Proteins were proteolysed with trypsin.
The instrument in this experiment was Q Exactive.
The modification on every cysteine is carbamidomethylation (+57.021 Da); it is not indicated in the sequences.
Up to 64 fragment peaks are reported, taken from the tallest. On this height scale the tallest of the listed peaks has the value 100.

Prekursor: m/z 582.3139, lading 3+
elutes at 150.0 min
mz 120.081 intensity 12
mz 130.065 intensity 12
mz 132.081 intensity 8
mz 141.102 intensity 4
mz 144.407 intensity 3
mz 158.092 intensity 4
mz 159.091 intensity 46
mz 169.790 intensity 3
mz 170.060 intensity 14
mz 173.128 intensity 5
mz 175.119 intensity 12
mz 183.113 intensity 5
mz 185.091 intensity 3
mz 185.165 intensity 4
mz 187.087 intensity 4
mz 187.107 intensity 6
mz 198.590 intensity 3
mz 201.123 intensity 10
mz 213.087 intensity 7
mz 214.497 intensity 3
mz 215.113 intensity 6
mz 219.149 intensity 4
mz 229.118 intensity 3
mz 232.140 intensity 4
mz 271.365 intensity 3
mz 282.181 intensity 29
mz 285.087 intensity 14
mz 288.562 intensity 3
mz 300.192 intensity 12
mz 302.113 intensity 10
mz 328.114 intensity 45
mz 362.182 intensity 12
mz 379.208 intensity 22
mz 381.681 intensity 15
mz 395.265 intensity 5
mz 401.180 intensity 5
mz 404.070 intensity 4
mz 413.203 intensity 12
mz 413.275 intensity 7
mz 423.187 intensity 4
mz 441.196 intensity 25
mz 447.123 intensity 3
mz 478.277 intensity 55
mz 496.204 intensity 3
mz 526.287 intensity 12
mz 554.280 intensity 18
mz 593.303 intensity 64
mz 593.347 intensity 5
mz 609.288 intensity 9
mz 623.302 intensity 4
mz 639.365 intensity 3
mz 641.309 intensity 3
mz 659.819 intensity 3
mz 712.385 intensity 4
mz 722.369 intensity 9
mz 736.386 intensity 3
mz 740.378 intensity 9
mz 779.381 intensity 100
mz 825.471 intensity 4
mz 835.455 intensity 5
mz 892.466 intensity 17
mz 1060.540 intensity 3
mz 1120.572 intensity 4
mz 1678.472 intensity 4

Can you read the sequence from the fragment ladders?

The precursor m/z of 582.3139 at charge 3+ translates to a neutral mass of 1743.920 Da.

From the C-terminus, the y series, with water plus one proton (19.018) as its origin:
y1 175.119: +156.101 = R
y2 232.140: +57.021 = G
y3 379.208: +147.068 = F
y4 478.277: +99.069 = V
y5 593.303: +115.026 = D
y6 779.381: +186.078 = W
y7 892.466: +113.085 = L/I
y9 1120.572: +228.106 = a gap that could be D + L/I, or E + V, or M + P
Gap from the last y ion to MH+: 624.36 = an open gap

We read the b series from the N-terminus, starting from a proton (1.007):
b2 201.123: +200.116 = a gap that could be L/I + S, or T + V
b3 300.192: +99.069 = V
b4 413.275: +113.083 = L/I
b 740.378: +327.103 = an open gap

Joining the ladders at b 413.275 and y 1120.572: 212.09 = a gap that could be D + P
Joining the ladders at b 740.378 and y 1120.572: 115.02 = D
Joining the ladders at b 740.378 and y 892.466: 113.09 = L/I

Putting the steps together: <gap 200.116>VL<gap 212.09>DLLWDVFGR. This is not a full sequence. Each L may be isoleucine.

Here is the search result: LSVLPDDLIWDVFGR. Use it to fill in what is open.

Gap 200.116 -> LS (200.116)
Gap 212.09 -> PD (212.080)
Total: 1743.920 Da calculated, 1743.920 Da from the precursor.

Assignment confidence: 0.99
Marked peaks:
y6 779.381
y5 593.303
y4 478.277
immonium W 159.091
int(PDD) 328.114
b3-H2O 282.181
int(LPDD) 441.196
y3 379.208
int(PDDLI) 554.280
y7 892.466
y6-NH3^2 381.681
y1 175.119
b3 300.192
y3-NH3 362.182
immonium F 120.081
b2 201.123
int(WD) 302.113
b7-H2O 722.369
b7 740.378
b4 413.275
int(PD) 213.087
y2-NH3 215.113
int(SV) 187.107
int(WDV) 401.180
b2-H2O 183.113
b8-H2O 835.455
b4-H2O 395.265
a2 173.128
y1-NH3 158.092
y2 232.140
y9 1120.572
a7 712.385
int(PD-CO) 185.091
int(DL) 229.118